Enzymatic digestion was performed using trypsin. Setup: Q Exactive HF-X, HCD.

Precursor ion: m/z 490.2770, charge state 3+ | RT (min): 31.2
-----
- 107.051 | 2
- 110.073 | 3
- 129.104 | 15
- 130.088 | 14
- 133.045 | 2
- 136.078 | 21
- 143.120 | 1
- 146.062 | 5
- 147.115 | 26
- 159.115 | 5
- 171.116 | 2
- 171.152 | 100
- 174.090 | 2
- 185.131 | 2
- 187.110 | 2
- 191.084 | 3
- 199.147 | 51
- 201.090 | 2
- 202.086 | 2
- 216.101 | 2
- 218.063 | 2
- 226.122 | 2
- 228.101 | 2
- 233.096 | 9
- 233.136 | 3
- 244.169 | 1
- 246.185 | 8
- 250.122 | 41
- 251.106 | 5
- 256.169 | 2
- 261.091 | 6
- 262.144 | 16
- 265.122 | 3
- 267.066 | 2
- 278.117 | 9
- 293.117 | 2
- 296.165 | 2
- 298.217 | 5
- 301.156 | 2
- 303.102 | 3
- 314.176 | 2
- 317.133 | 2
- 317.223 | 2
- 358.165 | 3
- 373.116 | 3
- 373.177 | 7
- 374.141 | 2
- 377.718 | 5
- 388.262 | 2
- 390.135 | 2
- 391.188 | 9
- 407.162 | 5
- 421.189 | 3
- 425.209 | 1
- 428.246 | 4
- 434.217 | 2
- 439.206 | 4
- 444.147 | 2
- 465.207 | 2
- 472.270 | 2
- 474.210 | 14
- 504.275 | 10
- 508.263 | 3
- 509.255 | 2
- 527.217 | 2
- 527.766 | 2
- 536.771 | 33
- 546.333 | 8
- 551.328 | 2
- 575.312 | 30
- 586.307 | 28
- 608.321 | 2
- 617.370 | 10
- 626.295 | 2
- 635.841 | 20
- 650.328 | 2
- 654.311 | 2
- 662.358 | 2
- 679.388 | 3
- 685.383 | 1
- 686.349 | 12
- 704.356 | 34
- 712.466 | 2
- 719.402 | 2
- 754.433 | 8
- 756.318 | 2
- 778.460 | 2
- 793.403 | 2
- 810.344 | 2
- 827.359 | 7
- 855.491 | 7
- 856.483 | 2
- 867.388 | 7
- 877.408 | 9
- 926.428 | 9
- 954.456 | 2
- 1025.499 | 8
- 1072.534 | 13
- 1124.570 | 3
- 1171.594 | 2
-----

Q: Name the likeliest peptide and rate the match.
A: VVVVGC[Carbamidomethyl]THAGTAAVK (very high)

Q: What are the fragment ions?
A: [(171.15, "a2"), (199.15, "b2"), (536.77, "y11 2+"), (586.31, "y12 2+"), (147.12, "y1"), (635.84, "y13 2+"), (129.10, "y1-H2O"), (130.09, "y1-NH3"), (1072.53, "y11"), (617.37, "y7"), (754.43, "y8"), (546.33, "y6"), (246.19, "y2"), (298.22, "b3"), (377.72, "y8 2+"), (159.12, "y3 2+"), (428.25, "y9 2+"), (508.26, "y10 2+"), (110.07, "imm. H"), (317.22, "y3"), (133.05, "imm. C(cam)"), (317.13, "internal-VGC[Carbamidomethyl]"), (171.12, "internal-AV"), (388.26, "y4"), (527.77, "y11-H2O 2+"), (218.06, "internal-GC[Carbamidomethyl]"), (256.17, "internal-VVG"), (301.16, "internal-AGTA"), (143.12, "internal-AV-CO"), (685.38, "y14 2+")]
Likely interfering peptide: NYEALEDK (2+), giving y2 262.14, b2 278.12, y3 391.19, b3 407.16, y4 504.28, y5 575.31, y6 704.36